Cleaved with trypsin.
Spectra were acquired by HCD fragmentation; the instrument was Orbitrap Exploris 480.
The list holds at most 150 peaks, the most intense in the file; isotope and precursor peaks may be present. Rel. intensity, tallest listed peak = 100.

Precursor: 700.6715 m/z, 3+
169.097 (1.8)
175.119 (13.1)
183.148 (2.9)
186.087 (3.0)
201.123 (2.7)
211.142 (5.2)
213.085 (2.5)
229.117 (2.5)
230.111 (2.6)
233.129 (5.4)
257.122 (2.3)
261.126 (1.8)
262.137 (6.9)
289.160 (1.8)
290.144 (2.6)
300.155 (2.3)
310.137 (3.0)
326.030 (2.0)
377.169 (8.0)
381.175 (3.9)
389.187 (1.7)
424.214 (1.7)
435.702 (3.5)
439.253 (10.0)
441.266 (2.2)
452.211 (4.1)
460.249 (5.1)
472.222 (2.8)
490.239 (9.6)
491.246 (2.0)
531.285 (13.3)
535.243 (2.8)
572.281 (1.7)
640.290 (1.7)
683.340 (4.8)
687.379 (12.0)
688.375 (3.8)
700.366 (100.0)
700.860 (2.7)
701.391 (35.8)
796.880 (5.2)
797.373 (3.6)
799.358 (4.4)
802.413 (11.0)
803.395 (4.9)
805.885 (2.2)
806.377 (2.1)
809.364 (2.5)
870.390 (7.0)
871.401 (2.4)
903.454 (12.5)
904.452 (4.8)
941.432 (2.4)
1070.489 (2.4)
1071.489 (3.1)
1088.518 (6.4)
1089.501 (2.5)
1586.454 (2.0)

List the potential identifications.
1) M(+15.99)LQTPPDAAAGQTDGVAAVDR [0.99]

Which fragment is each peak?
175.119 y1
186.087 internal GQ
213.085 internal PD
230.111 internal QT
233.129 a2
257.122 internal AGQ
261.126 b2
290.144 y2
310.137 internal PPD
381.175 internal PPDA
389.187 b3
424.214 internal QTPP
452.211 internal PPDAA
460.249 y4
472.222 b4-H2O
490.239 b4
491.246 b4 M+1
531.285 y5
687.379 y7
796.880 y17-H2O^2
799.358 b7
802.413 y8
805.885 y17^2
870.390 b8
871.401 b8 M+1
903.454 y9
904.452 y9 M+1
941.432 b9
1071.489 y11-NH3
1088.518 y11

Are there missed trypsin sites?
None present.

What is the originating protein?
Transcriptional regulator, IclR family (Rmet_4432, Q1LEX9), residues 83 to 103.